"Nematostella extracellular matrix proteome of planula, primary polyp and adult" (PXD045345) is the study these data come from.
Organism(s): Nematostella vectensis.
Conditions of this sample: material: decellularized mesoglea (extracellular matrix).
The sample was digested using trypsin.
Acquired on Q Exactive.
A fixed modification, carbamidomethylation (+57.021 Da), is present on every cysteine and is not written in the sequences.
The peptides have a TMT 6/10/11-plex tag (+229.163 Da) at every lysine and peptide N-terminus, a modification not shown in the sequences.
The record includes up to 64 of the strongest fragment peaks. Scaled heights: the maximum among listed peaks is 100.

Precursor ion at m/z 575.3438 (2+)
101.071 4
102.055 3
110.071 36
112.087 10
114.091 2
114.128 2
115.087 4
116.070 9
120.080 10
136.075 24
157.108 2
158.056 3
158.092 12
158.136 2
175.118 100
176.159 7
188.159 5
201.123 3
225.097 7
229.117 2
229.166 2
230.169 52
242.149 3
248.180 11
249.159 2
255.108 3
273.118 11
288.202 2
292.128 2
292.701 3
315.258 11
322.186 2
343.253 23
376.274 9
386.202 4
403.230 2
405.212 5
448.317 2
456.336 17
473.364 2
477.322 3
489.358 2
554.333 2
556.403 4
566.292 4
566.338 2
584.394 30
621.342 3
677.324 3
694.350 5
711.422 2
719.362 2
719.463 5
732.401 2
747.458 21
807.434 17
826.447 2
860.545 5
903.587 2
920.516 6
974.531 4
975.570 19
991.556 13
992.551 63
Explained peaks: 102.055 is E immonium | 112.087 is R-NH3 immonium | 136.075 is Y immonium | 157.108 is y1-H2O | 158.092 is y1-NH3 | 175.118 is y1 | 230.169 is cleaved tag | 288.202 is y2 | 315.258 is a1 | 343.253 is b1 | 456.336 is b2 | 566.338 is precursor-H2O++ | 677.324 is y6-NH3 | 694.350 is y6 | 807.434 is y7 | 975.570 is b7
Best hit: IIGEYGLR
Conf.: 55%
Lower-ranked matches: ILTW(kyn)DIR - 5%
Different peptides fit this precursor.
Measured neutral mass: 1148.673 Da